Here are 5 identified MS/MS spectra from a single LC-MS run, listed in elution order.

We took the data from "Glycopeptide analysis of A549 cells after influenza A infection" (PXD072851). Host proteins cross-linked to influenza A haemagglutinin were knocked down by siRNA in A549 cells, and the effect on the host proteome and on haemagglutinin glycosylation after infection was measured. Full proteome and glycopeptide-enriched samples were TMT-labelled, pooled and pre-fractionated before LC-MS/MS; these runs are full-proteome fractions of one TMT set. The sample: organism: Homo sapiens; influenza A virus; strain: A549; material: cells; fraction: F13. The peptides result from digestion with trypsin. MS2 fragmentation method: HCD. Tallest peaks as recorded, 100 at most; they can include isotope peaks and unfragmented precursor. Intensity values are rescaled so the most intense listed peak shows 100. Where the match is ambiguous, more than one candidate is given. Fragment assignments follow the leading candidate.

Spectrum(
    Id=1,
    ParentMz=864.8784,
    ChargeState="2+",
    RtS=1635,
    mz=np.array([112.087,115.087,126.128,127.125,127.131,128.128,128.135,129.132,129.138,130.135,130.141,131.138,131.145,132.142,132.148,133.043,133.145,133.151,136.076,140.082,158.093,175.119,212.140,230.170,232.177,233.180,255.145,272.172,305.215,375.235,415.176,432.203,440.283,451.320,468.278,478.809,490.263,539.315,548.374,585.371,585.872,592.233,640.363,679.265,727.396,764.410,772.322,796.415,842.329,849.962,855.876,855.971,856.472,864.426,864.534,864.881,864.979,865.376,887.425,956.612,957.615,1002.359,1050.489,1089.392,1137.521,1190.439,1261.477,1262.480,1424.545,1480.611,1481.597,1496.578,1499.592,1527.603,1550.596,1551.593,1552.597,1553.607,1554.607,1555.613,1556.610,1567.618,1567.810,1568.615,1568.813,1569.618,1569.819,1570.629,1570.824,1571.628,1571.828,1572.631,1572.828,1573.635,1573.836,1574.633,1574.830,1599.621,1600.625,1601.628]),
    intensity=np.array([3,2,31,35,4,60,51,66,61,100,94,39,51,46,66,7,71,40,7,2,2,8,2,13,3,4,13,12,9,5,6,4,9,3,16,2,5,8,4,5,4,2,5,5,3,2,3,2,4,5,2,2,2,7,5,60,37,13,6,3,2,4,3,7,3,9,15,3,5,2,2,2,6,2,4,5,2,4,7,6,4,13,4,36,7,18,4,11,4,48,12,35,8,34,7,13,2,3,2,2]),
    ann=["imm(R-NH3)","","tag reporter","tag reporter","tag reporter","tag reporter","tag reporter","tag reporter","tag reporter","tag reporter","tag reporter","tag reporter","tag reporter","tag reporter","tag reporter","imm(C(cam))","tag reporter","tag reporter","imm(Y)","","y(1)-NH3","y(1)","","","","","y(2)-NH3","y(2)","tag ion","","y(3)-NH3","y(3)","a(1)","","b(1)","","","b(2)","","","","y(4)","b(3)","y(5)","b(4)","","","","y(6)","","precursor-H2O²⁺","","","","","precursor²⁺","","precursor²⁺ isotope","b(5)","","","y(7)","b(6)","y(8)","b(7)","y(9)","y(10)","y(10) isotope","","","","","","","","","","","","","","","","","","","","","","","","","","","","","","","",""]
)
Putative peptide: (tmtpro)-YATSC(cam)YSC(cam)C(cam)PR (99%)
Bond coverage: 10 of 10

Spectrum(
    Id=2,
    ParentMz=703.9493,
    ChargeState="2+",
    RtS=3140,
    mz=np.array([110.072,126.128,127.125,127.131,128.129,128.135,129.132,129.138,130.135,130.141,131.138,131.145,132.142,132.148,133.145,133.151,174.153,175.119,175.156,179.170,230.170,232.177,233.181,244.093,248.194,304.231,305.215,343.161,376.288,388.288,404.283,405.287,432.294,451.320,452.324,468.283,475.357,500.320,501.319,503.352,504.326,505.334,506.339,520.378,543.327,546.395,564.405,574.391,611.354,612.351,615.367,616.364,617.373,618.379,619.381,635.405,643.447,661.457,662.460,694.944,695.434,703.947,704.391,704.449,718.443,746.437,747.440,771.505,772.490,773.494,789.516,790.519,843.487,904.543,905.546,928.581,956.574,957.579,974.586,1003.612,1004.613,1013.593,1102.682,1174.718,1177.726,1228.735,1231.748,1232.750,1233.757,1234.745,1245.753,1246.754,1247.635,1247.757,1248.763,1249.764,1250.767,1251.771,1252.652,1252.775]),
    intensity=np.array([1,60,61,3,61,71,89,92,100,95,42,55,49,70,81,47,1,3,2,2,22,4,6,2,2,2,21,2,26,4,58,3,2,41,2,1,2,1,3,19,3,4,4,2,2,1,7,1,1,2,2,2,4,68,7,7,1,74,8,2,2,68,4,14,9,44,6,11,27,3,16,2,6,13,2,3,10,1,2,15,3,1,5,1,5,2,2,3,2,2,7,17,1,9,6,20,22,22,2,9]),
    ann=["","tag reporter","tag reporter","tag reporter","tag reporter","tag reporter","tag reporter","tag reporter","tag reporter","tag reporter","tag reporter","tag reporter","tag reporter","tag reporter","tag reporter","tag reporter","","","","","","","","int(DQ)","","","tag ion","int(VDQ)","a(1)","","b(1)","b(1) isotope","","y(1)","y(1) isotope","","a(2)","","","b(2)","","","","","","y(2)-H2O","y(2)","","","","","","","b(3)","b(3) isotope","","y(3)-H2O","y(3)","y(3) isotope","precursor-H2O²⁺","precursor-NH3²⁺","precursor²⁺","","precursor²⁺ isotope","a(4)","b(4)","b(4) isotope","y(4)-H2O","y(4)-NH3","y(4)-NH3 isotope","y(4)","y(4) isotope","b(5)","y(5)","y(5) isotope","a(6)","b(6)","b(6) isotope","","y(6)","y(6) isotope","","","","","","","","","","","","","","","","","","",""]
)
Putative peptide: (tmtpro)-VVDQPLK(tmtpro) (99%)
Bond coverage: 6 of 6

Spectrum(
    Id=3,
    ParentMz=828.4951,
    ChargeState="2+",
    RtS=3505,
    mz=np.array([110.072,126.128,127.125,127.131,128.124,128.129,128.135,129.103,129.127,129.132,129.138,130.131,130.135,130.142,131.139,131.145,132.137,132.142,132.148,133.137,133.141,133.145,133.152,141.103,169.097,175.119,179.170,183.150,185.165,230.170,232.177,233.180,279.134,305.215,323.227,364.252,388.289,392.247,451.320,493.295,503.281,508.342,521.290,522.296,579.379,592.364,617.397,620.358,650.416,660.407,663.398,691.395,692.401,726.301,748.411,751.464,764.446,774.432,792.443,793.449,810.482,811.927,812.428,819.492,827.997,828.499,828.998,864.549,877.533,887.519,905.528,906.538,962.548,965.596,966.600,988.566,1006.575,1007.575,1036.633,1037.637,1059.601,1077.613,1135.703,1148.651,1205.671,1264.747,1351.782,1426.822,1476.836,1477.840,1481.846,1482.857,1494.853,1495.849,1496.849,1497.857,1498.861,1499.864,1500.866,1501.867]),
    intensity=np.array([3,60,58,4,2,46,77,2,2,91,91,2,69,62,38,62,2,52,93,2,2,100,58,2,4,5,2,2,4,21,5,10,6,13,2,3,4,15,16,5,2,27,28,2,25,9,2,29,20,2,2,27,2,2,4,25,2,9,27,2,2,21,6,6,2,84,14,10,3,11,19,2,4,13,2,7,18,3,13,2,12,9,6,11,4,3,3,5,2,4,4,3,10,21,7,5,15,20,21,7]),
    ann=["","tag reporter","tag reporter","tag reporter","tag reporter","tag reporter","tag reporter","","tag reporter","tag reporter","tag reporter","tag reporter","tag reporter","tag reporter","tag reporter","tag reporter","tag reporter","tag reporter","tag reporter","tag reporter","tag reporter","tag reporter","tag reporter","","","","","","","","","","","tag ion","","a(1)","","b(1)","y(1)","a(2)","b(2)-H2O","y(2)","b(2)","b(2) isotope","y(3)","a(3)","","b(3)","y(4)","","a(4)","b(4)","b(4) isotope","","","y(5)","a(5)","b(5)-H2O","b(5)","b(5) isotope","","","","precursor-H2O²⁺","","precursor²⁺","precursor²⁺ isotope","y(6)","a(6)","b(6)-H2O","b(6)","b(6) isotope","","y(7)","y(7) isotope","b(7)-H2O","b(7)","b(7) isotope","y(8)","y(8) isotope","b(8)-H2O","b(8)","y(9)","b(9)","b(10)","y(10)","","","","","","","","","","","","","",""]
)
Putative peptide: (tmtpro)-SEVATLTAAGK(tmtpro) (99%)
Bond coverage: 10 of 10

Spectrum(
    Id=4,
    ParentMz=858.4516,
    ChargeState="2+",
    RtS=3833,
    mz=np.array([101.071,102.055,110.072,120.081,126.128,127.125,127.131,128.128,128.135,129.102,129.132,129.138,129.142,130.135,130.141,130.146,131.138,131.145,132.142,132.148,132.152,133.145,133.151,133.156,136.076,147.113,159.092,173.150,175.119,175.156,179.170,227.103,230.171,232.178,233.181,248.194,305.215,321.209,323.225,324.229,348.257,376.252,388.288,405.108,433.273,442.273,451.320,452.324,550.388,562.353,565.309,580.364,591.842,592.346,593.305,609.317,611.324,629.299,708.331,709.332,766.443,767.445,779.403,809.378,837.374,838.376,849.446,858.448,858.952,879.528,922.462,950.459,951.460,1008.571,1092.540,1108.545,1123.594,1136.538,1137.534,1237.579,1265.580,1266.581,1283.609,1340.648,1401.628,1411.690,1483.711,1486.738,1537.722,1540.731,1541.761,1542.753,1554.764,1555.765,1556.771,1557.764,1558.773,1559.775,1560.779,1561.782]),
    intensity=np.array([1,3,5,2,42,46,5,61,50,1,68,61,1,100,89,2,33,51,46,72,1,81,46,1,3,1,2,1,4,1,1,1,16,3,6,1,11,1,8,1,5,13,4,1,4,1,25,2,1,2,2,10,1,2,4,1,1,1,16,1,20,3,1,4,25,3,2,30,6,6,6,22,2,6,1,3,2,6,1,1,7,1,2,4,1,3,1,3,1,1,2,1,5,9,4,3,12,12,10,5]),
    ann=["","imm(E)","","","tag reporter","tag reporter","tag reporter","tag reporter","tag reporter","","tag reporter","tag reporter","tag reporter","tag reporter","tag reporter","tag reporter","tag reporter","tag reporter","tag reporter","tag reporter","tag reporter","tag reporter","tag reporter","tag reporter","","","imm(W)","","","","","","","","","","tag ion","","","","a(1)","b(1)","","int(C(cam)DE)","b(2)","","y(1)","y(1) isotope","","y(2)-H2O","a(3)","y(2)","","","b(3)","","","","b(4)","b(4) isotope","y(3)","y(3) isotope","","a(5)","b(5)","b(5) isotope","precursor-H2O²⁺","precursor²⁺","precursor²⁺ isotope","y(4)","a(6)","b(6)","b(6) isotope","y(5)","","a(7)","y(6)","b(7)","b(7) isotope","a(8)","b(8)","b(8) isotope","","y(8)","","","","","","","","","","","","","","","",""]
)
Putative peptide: (tmtpro)-AGC(cam)DEIWEK(tmtpro) (99%)
Bond coverage: 8 of 8

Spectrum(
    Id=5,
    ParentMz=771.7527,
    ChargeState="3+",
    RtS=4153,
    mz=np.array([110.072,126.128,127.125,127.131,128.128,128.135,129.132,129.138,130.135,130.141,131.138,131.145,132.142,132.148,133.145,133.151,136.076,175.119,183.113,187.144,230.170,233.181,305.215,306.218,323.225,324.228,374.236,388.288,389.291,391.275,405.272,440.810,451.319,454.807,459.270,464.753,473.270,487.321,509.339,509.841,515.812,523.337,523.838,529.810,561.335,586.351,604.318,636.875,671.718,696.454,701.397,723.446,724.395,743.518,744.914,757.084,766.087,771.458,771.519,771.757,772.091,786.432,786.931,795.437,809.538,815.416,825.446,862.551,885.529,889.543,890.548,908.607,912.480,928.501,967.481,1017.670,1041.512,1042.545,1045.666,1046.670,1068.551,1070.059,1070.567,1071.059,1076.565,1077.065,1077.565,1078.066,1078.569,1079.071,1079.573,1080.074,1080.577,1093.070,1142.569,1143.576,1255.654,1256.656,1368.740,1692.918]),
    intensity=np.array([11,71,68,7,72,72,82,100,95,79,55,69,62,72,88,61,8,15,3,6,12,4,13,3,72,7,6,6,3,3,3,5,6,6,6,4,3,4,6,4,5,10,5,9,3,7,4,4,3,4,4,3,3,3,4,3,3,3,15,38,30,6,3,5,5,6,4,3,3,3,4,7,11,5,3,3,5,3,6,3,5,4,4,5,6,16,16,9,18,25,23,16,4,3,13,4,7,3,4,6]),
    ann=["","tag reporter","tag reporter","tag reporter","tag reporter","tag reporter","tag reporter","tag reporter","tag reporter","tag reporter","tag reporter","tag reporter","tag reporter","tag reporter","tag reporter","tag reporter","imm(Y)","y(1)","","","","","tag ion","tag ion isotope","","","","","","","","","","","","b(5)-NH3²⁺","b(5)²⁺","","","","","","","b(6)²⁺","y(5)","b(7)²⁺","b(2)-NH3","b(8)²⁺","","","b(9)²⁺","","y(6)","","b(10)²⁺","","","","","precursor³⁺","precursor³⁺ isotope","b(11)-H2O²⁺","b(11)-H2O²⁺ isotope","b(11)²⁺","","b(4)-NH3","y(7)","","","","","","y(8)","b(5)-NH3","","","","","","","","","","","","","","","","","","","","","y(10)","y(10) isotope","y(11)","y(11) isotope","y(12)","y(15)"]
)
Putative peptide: (tmtpro)-C(cam)RPNLLITESTYATTIR (90%)
Bond coverage: 10 of 16